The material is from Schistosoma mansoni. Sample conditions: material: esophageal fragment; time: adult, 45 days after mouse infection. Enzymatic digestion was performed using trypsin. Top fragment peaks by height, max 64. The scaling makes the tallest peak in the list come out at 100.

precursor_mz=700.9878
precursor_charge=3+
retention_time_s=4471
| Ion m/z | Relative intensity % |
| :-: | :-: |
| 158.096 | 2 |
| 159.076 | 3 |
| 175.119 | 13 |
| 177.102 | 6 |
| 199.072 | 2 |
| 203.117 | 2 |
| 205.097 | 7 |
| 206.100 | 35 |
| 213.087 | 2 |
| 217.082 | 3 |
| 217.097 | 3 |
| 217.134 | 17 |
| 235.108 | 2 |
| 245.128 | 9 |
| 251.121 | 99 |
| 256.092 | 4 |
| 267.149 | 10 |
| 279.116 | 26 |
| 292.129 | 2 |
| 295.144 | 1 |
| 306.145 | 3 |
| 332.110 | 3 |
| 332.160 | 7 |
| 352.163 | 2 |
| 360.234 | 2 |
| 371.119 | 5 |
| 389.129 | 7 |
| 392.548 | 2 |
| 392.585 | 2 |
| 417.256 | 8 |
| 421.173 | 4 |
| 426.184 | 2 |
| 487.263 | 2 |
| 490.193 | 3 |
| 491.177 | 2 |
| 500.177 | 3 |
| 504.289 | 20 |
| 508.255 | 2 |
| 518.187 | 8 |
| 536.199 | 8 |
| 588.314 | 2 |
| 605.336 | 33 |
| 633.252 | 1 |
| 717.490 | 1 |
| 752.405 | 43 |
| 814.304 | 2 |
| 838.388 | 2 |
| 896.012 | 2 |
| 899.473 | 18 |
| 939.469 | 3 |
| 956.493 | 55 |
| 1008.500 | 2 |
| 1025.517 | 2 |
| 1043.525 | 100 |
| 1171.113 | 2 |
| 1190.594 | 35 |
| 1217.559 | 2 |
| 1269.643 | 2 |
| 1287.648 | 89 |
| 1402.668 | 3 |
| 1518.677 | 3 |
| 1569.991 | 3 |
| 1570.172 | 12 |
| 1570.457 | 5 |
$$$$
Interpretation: MFFGTDDPFSGFFTSGGKR (secure, 99%)
Molecular formula: C97H133N23O28S
Theoretical neutral mass: 2099.9411 Da
Precursor error: +0.2 ppm
Intensity explained: 85%
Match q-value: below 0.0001
Protein match: DnaJ homolog subfamily B member 13 (G4VQD2)
Protein positions: 99-117
Neutral mass: 2099.942 Da
Order taken from the database: M1-F2, G4-D6, G17-K18
Fragment matches: 175.119 y1; 360.234 y3; 417.256 y4; 504.289 y5; 605.336 y6; 752.405 y7; 899.473 y8; 956.493 y9; 1043.525 y10; 1190.594 y11; 1287.648 y12; 1402.668 y13; 838.388 y16(2+); 279.116 b2; 426.184 b3; 814.304 b7; 487.263 y5-17; 588.314 y6-17; 939.469 y9-17; 1025.517 y10-18; 1269.643 y12-18; 251.121 a2; 159.076 internal GT; 177.102 internal FG-28; 199.072 internal TD-18; 205.097 internal FG; 213.087 internal DP; 217.082 internal TD; 217.097 internal FS-18; 217.134 internal PF-28; 235.108 internal FS; 245.128 internal PF; 267.149 internal FF-28; 292.129 internal FSG; 295.144 internal FF; 306.145 internal FGT; 332.110 internal TDD; 332.160 internal PFS; 352.163 internal FFG; 389.129 internal GTDD; 421.173 internal FGTD